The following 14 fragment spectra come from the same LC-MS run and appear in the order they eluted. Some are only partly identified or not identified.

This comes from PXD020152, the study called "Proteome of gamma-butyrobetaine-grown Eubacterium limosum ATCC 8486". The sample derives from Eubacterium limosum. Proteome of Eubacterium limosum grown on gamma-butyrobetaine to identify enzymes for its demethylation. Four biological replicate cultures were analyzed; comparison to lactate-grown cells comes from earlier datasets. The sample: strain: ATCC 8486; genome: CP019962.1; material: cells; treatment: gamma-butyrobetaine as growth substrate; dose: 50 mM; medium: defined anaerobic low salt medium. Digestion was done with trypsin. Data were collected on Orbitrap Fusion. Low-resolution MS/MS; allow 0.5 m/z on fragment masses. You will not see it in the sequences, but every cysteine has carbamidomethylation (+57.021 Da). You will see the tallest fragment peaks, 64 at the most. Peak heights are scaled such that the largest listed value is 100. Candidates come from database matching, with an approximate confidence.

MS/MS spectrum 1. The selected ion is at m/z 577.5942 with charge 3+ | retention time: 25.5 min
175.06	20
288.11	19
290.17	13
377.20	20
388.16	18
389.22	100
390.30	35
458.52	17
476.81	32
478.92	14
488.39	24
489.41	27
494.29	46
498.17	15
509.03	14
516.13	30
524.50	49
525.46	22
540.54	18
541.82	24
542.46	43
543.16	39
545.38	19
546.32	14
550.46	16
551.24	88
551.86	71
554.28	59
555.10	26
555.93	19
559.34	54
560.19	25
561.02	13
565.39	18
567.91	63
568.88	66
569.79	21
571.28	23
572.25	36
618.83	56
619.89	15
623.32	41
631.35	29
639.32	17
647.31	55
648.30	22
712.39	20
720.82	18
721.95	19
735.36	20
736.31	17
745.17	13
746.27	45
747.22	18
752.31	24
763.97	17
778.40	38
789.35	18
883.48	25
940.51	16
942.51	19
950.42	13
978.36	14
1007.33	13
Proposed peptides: {"RGGMAVYDQEEGFDR isolated at M+1": 0.99}
Peak labels:
| m/z | ion |
|---|---|
| 175.06 | y1 |
| 290.17 | y2 |
| 494.29 | y4 |
| 498.17 | y8++ |
| 545.38 | b10-H2O++ |
| 554.28 | b10++ |
| 572.25 | b6 |
| 618.83 | b11++ |
| 623.32 | y5 |
| 647.31 | b12++ |
| 720.82 | b13++ |
| 735.36 | b7 |
| 752.31 | y6 |
| 778.40 | b14++ |
| 978.36 | b9 or y8-NH3 |

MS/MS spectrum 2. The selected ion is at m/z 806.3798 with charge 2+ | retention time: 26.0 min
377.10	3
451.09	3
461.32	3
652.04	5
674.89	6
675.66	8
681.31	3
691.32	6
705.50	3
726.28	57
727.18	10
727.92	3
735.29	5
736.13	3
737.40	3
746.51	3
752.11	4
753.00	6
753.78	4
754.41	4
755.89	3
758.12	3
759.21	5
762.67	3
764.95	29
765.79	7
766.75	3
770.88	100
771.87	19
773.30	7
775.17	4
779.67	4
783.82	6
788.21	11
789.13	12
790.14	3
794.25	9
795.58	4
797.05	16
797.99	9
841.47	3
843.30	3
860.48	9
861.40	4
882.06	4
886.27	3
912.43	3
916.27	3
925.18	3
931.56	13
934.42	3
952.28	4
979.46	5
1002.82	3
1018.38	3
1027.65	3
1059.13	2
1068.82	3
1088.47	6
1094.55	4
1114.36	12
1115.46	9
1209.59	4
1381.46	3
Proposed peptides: {"TEGN[+0.9840]DYASIQASVQK": 0.95}
Peak labels:
| m/z | ion |
|---|---|
| 461.32 | y4 |
| 681.31 | b6 |
| 735.29 | b7-NH3 |
| 736.13 | b7-NH3 isotope |
| 755.89 | y14++ |
| 773.30 | y7 |
| 797.05 | precursor-H2O++ |
| 860.48 | y8 |
| 861.40 | y8 isotope |
| 931.56 | y9 |
| 934.42 | b9-H2O |
| 952.28 | b9 |
| 1094.55 | y10 |
| 1209.59 | y11 |

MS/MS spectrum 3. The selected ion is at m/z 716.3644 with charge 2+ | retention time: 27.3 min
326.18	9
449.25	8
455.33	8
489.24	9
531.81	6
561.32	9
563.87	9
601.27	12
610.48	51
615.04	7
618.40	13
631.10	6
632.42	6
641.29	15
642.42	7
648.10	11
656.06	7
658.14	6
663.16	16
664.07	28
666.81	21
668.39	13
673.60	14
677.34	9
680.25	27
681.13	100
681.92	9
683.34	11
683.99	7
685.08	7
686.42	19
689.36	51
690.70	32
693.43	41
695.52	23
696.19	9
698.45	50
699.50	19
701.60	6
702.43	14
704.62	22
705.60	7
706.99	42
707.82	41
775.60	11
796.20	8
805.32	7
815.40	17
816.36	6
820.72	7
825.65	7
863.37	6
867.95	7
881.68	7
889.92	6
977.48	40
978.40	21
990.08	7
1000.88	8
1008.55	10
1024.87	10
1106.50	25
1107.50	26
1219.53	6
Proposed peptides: {"VLLEN[+0.9840]GQLDAACK": 0.80, "VLLENGQ[+0.9840]LDAACK": 0.05}
The fragments leave the site open.
Peak labels under the best match:
| m/z | ion |
|---|---|
| 326.18 | b3 |
| 449.25 | y4 |
| 455.33 | b4 |
| 489.24 | y9++ |
| 610.48 | y11++ |
| 666.81 | y12++ |
| 677.34 | y6 |
| 706.99 | precursor-H2O++ |
| 805.32 | y7 |
| 977.48 | y9 |
| 978.40 | y9 isotope |
| 1106.50 | y10 |
| 1107.50 | b11-H2O |
| 1219.53 | y11 |

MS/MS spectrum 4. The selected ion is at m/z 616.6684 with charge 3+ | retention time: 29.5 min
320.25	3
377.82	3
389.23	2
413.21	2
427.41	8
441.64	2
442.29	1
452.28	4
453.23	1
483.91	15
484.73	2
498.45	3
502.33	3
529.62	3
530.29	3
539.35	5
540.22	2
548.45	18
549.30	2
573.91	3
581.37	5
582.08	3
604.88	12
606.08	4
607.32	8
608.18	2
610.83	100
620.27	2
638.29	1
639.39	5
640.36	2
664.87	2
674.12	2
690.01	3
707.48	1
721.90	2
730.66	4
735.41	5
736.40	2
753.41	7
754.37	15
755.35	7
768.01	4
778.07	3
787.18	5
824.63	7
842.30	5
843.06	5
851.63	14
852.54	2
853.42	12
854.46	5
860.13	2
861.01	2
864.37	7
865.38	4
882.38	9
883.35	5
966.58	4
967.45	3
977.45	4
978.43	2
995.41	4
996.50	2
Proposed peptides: {"EALRPAN[+0.9840]EIVDHLLEK": 0.90}
Peak labels:
| m/z | ion |
|---|---|
| 452.28 | b4-H2O |
| 453.23 | b4-H2O isotope |
| 483.91 | y8++ |
| 502.33 | y4 |
| 548.45 | y9++ |
| 610.83 | precursor-H2O+++ |
| 639.39 | y5 |
| 640.36 | y5 isotope |
| 690.01 | y12++ |
| 735.41 | b7-H2O |
| 753.41 | b7 |
| 754.37 | y6 |
| 755.35 | y6 isotope |
| 768.01 | y13++ |
| 851.63 | b15++ |
| 853.42 | y7 |
| 854.46 | y7 isotope |
| 860.13 | y15++ |
| 864.37 | b8-H2O |
| 882.38 | b8 |
| 883.35 | b8 isotope |
| 966.58 | y8 |
| 967.45 | y8 isotope |
| 977.45 | b9-H2O |
| 995.41 | b9 |
| 996.50 | b9 isotope |

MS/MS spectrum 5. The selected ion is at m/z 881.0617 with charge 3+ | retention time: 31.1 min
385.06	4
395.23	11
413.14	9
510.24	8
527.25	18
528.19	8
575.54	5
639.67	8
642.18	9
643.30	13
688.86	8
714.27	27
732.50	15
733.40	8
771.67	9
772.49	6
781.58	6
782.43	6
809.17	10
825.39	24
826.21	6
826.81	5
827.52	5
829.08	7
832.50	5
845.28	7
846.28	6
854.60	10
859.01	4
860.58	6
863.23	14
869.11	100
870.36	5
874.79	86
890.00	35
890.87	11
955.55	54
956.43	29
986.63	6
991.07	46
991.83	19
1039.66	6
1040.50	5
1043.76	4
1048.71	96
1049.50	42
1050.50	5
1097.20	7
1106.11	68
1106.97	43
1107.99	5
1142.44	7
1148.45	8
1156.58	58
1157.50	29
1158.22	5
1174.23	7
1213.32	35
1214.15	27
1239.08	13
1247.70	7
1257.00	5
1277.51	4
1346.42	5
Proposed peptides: {"QSLTDDAMESVSVEETHEAGTFEK isolated at M+1": 0.99}
Peak labels:
| m/z | ion |
|---|---|
| 413.14 | b4-NH3 |
| 510.24 | y9++ |
| 527.25 | b5-H2O |
| 642.18 | b6-H2O |
| 643.30 | b6-NH3 |
| 688.86 | y12++ |
| 714.27 | b7-NH3 |
| 732.50 | y13++ |
| 771.67 | y21+++ |
| 809.17 | y22+++ |
| 825.39 | y15++ |
| 845.28 | b8-NH3 |
| 874.79 | precursor-H2O+++ |
| 890.00 | y16++ |
| 955.55 | y17++ |
| 991.07 | y18++ |
| 1048.71 | y19++ |
| 1106.11 | y20++ |
| 1148.45 | y10 |
| 1156.58 | y21++ |
| 1213.32 | y22++ |
| 1277.51 | y11 |

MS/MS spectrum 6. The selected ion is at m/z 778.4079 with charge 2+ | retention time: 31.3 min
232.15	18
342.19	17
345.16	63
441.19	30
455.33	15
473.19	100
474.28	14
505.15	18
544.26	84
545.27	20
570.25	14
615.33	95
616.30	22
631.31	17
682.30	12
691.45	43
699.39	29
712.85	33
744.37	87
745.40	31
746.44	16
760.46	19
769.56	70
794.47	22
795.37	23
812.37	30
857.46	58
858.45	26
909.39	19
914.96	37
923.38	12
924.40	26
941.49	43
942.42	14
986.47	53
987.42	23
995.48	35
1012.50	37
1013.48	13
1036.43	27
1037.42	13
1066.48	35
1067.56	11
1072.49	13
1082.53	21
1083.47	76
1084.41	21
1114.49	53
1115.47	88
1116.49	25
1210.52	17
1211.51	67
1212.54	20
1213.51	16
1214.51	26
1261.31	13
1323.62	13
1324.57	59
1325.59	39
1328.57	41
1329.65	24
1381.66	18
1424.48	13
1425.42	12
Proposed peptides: {"NLNVQ[+0.9840]ELEAAQLGR": 0.75, "N[+0.9840]LNVQELEAAQLGR": 0.10, "NLN[+0.9840]VQELEAAQLGR": 0.10}
The fragments leave the site open.
Peak labels under the best match:
| m/z | ion |
|---|---|
| 232.15 | y2 |
| 342.19 | b3 |
| 345.16 | y3 |
| 441.19 | b4 |
| 473.19 | y4 |
| 474.28 | y4 isotope |
| 544.26 | y5 |
| 545.27 | y5 isotope |
| 570.25 | b5 |
| 615.33 | y6 |
| 616.30 | y6 isotope |
| 682.30 | b6-NH3 |
| 699.39 | b6 |
| 744.37 | y7 |
| 745.40 | y7 isotope |
| 769.56 | precursor-H2O++ |
| 795.37 | b7-NH3 |
| 812.37 | b7 |
| 857.46 | y8 |
| 858.45 | y8 isotope |
| 923.38 | b8-H2O |
| 924.40 | b8-NH3 |
| 941.49 | b8 |
| 942.42 | b8 isotope |
| 986.47 | y9 |
| 987.42 | y9 isotope |
| 1012.50 | b9 |
| 1013.48 | b9 isotope |
| 1066.48 | b10-NH3 |
| 1067.56 | b10-NH3 isotope |
| 1083.47 | b10 |
| 1084.41 | b10 isotope |
| 1115.47 | y10 |
| 1116.49 | y10 isotope |
| 1211.51 | b11 |
| 1212.54 | b11 isotope |
| 1214.51 | y11 |
| 1324.57 | b12 |
| 1325.59 | b12 isotope |
| 1328.57 | y12 |
| 1329.65 | y12 isotope |
| 1381.66 | b13 |

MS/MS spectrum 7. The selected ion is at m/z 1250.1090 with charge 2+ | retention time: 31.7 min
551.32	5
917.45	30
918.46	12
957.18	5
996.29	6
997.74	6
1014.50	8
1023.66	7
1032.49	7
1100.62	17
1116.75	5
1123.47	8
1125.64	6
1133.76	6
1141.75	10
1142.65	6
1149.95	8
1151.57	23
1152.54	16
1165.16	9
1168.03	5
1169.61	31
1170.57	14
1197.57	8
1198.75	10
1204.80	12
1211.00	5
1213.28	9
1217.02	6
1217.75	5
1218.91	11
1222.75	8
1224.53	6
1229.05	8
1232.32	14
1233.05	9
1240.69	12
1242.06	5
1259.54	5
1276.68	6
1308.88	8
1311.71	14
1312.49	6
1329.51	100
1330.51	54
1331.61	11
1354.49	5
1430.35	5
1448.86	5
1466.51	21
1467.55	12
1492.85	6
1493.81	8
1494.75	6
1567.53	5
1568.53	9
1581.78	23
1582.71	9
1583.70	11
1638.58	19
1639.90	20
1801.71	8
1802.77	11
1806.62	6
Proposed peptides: {"VTVGVIQYATHPSLDNCYEGFK isolated at M+1": 0.90}
Peak labels:
| m/z | ion |
|---|---|
| 551.32 | b6-H2O |
| 917.45 | y7 |
| 918.46 | y7 isotope |
| 1014.50 | b10-H2O |
| 1149.95 | y20++ |
| 1151.57 | b11-H2O |
| 1169.61 | b11 |
| 1170.57 | b11 isotope |
| 1232.32 | y10 |
| 1240.69 | precursor-H2O++ |
| 1329.51 | y11 |
| 1330.51 | y11 isotope |
| 1448.86 | b14-H2O |
| 1466.51 | y12 |
| 1467.55 | y12 isotope |
| 1567.53 | y13 |
| 1581.78 | b15 |
| 1582.71 | b15 isotope |
| 1638.58 | y14 |
| 1801.71 | y15 |

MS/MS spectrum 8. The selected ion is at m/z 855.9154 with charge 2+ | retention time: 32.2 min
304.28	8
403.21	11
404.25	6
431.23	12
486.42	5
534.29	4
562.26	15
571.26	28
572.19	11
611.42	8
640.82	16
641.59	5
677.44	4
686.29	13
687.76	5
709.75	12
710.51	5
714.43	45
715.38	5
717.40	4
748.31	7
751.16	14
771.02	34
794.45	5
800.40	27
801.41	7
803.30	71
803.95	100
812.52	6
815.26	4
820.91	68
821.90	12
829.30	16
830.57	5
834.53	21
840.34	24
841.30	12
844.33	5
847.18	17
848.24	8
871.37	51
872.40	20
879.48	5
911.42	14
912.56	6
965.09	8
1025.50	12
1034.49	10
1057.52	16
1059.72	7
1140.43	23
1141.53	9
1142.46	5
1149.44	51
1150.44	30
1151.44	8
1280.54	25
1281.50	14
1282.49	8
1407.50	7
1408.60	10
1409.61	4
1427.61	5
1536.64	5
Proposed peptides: {"AVLFMN[+0.9840]YANDPAVER": 0.99}
Peak labels:
| m/z | ion |
|---|---|
| 304.28 | y2 |
| 403.21 | y3 |
| 431.23 | b4 |
| 534.29 | a5 |
| 562.26 | b5 |
| 571.26 | y5 |
| 572.19 | y5 isotope |
| 640.82 | y11++ |
| 677.44 | b6 |
| 686.29 | y6 |
| 714.43 | y12++ |
| 771.02 | y13++ |
| 800.40 | y7 |
| 801.41 | y7 isotope |
| 840.34 | b7 |
| 841.30 | b7 isotope |
| 847.18 | precursor-H2O++ |
| 871.37 | y8 |
| 872.40 | y8 isotope |
| 911.42 | b8 |
| 912.56 | b8 isotope |
| 1025.50 | b9 |
| 1034.49 | y9 |
| 1140.43 | b10 |
| 1141.53 | b10 isotope |
| 1149.44 | y10 |
| 1150.44 | y10 isotope |
| 1280.54 | y11 |
| 1281.50 | y11 isotope |
| 1407.50 | b13 |
| 1427.61 | y12 |
| 1536.64 | b14 |

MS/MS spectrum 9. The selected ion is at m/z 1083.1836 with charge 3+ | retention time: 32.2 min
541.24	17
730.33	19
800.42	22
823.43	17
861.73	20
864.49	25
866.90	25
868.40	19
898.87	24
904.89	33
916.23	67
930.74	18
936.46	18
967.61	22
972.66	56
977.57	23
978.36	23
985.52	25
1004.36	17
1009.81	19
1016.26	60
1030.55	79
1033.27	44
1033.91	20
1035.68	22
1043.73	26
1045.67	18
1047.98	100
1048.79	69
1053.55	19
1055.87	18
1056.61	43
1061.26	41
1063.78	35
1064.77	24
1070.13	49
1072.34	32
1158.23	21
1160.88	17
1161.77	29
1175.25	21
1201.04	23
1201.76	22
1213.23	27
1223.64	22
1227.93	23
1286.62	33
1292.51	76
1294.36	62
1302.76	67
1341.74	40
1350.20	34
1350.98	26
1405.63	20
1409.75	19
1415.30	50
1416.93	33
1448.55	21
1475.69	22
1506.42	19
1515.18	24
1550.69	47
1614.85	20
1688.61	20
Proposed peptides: {"SLAYIDHNMLQEGPENMDDHIYIQTVAK isolated at M+2": 0.45, "SLAYIDHNMLQEGPEN[+0.9840]MDDHIYIQTVAK isolated at M+1": 0.20, "SLAYIDHNMLQ[+0.9840]EGPENMDDHIYIQTVAK isolated at M+1": 0.10, "SLAYIDHN[+0.9840]MLQEGPENMDDHIYIQTVAK isolated at M+1": 0.10}
A deamidated peptide is hard to tell from a heavier isotope of the unmodified one.
Peak labels under the best match:
| m/z | ion |
|---|---|
| 800.42 | b7 |
| 861.73 | y22+++ |
| 916.23 | y16++ |
| 972.66 | b17++ |
| 1033.91 | b27+++ |
| 1053.55 | y27+++ |
| 1072.34 | y9 |
| 1223.64 | y21++ |
| 1286.62 | b11 |
| 1292.51 | y22++ |
| 1294.36 | b22++ |
| 1302.76 | y11 |
| 1341.74 | b23-H2O++ |
| 1550.69 | b27++ |

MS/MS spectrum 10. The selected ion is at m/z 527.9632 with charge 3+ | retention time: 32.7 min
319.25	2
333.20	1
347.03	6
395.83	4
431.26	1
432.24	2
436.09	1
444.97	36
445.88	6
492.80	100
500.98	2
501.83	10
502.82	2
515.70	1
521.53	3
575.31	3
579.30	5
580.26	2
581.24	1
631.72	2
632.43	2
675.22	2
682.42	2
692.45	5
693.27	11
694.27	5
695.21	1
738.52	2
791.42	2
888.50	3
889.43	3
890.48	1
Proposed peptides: {"EHSPELPVIFLTAK isolated at M+1": 0.99}
Peak labels:
| m/z | ion |
|---|---|
| 395.83 | b7++ |
| 444.97 | y8++ |
| 575.31 | b10++ |
| 579.30 | y5 |
| 631.72 | b11++ |
| 675.22 | b6-H2O |
| 692.45 | y6 |
| 693.27 | b6 |
| 694.27 | b6 isotope |
| 791.42 | y7 |
| 888.50 | y8 |
| 889.43 | b8 |
| 890.48 | b8 isotope |

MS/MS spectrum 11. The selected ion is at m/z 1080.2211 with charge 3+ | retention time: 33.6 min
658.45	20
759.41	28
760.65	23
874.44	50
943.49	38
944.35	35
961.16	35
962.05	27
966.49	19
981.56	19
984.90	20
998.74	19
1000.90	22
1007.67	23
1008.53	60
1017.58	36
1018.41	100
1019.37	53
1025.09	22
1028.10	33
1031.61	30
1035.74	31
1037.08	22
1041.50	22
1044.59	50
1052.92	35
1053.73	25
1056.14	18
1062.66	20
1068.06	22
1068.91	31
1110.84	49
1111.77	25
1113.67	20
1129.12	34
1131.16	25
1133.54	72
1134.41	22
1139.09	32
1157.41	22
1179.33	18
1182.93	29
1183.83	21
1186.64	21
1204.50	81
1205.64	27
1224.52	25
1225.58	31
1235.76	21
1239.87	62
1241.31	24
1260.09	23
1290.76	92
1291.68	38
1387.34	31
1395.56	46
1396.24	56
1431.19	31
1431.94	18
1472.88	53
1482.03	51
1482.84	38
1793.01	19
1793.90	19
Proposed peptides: {"FITEDIYVSGVKPETIQLADGSDTPIATEK isolated at M+1": 0.99}
Peak labels:
| m/z | ion |
|---|---|
| 658.45 | y6 |
| 759.41 | y7 |
| 874.44 | y8 |
| 943.49 | y18++ |
| 961.16 | b17++ |
| 981.56 | b8 |
| 1007.67 | y19++ |
| 1017.58 | b18++ |
| 1018.41 | y10 |
| 1019.37 | y10 isotope |
| 1052.92 | b19++ |
| 1110.84 | b20++ |
| 1129.12 | y22++ |
| 1133.54 | y11 |
| 1134.41 | y11 isotope |
| 1139.09 | b21++ |
| 1182.93 | b22++ |
| 1186.64 | y12-H2O |
| 1204.50 | y12 |
| 1205.64 | y12 isotope |
| 1224.52 | b11 |
| 1239.87 | b23++ |
| 1260.09 | y24++ |
| 1290.76 | b24++ |
| 1395.56 | b26++ |
| 1431.19 | b27++ |
| 1472.88 | b28-H2O++ |
| 1482.03 | b28++ |
| 1793.01 | b16 |
| 1793.90 | b16 isotope |

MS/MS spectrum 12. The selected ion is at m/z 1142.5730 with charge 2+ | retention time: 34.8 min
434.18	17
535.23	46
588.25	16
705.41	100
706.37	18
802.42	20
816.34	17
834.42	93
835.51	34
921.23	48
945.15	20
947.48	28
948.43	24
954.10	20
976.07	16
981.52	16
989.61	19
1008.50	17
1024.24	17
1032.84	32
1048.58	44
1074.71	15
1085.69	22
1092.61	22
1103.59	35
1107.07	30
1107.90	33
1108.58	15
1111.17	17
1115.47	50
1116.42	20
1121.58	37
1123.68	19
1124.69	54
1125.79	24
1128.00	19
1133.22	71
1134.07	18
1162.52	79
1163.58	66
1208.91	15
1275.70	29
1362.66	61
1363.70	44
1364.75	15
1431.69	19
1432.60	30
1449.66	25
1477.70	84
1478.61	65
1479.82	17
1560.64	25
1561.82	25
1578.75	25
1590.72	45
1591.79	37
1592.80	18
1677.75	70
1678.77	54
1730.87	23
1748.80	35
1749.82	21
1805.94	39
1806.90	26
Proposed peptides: {"FASATGASLDSLNTIEGLTDTAK isolated at M+1": 0.99}
Peak labels:
| m/z | ion |
|---|---|
| 434.18 | y4 |
| 535.23 | y5 or b6 |
| 588.25 | b7-H2O |
| 705.41 | y7 |
| 706.37 | y7 isotope |
| 816.34 | y8-H2O |
| 834.42 | y8 |
| 835.51 | y8 isotope |
| 921.23 | b10 |
| 945.15 | y19-H2O++ |
| 947.48 | y9 |
| 954.10 | y19++ |
| 989.61 | y20++ |
| 1008.50 | b11 |
| 1032.84 | y21++ |
| 1048.58 | y10 |
| 1103.59 | b12-H2O |
| 1121.58 | b12 |
| 1133.22 | precursor-H2O++ |
| 1162.52 | y11 |
| 1163.58 | y11 isotope |
| 1275.70 | y12 |
| 1362.66 | y13 |
| 1363.70 | y13 isotope |
| 1431.69 | b15-H2O |
| 1449.66 | b15 |
| 1477.70 | y14 |
| 1478.61 | y14 isotope |
| 1560.64 | b16-H2O |
| 1561.82 | b16-H2O isotope |
| 1578.75 | b16 |
| 1590.72 | y15 |
| 1591.79 | y15 isotope |
| 1677.75 | y16 |
| 1678.77 | y16 isotope |
| 1730.87 | b18-H2O or y17-H2O |
| 1748.80 | y17 or b18 |
| 1805.94 | y18 |
| 1806.90 | y18 isotope |

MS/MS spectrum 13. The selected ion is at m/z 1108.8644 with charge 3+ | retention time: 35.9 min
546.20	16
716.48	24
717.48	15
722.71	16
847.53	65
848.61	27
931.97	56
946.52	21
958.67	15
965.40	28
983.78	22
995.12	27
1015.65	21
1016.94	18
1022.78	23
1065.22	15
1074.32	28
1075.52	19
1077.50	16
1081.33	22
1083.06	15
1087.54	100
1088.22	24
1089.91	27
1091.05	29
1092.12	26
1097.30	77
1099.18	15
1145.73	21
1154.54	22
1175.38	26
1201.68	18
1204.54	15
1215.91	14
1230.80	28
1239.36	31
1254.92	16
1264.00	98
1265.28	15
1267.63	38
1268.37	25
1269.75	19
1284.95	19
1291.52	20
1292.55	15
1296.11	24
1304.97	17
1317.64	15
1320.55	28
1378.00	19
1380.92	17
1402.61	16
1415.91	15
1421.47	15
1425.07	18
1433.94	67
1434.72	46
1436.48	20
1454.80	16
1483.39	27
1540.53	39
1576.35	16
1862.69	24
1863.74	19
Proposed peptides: {"M[+15.9949]PNVINIPHLGASTPESEEN[+0.9840]CAVMAVEELR": 0.45, "M[+15.9949]PNVINIPHLGASTPESEENCAVMAVEELR isolated at M+1": 0.40}
A deamidated peptide is hard to tell from a heavier isotope of the unmodified one.
Peak labels under the best match:
| m/z | ion |
|---|---|
| 546.20 | y4 |
| 716.48 | y6 |
| 717.48 | y6 isotope |
| 847.53 | y7 |
| 848.61 | y7 isotope |
| 931.97 | y16++ |
| 946.52 | y8 |
| 1016.94 | b19++ |
| 1145.73 | b10 or b21-H2O++ |
| 1154.54 | b21++ |
| 1215.91 | y22++ |
| 1230.80 | b23-H2O++ |
| 1239.36 | b23++ |
| 1264.00 | y23++ |
| 1296.11 | b24-H2O++ |
| 1304.97 | b24++ |
| 1320.55 | y24++ |
| 1378.00 | y25++ |
| 1421.47 | y12 |
| 1433.94 | y26++ |
| 1454.80 | b27++ |
| 1540.53 | y28++ |

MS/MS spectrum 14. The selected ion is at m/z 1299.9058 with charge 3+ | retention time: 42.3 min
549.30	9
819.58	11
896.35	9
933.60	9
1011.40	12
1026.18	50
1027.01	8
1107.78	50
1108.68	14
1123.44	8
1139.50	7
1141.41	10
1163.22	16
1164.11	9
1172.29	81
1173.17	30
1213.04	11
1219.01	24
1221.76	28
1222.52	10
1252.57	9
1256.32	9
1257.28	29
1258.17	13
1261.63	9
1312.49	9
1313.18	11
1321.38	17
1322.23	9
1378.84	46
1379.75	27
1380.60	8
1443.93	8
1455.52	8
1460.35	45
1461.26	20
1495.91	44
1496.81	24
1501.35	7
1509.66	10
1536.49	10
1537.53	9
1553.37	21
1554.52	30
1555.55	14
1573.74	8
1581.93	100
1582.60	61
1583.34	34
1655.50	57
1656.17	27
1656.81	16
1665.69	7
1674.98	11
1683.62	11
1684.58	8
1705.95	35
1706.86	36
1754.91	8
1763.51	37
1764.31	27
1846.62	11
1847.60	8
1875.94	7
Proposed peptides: {"DGAQDTFGDAYDQAVEYGENLKEQLQDMTDSVTDK isolated at M+1": 0.99}
Peak labels:
| m/z | ion |
|---|---|
| 549.30 | y5 |
| 819.58 | y14++ |
| 896.35 | y8 |
| 1011.40 | y9 |
| 1026.18 | y18++ |
| 1107.78 | y19++ |
| 1123.44 | b11-H2O |
| 1139.50 | y10 |
| 1141.41 | b11 |
| 1163.22 | y20-H2O++ |
| 1172.29 | y20++ |
| 1221.76 | y21++ |
| 1252.57 | y11 |
| 1256.32 | b12 |
| 1257.28 | y22++ |
| 1321.38 | y23++ |
| 1378.84 | y24++ |
| 1443.93 | b26++ |
| 1455.52 | b14 |
| 1460.35 | y25++ |
| 1495.91 | y26++ |
| 1501.35 | b27++ |
| 1509.66 | y13 |
| 1536.49 | b15-H2O |
| 1537.53 | b15-H2O isotope |
| 1553.37 | y27++ |
| 1554.52 | b15 |
| 1555.55 | b15 isotope |
| 1581.93 | y28++ |
| 1655.50 | y29++ |
| 1674.98 | b30++ |
| 1683.62 | b16 |
| 1684.58 | b16 isotope |
| 1705.95 | y30++ |
| 1763.51 | y31++ |
| 1846.62 | b17 |
| 1847.60 | b17 isotope |
| 1875.94 | b34++ |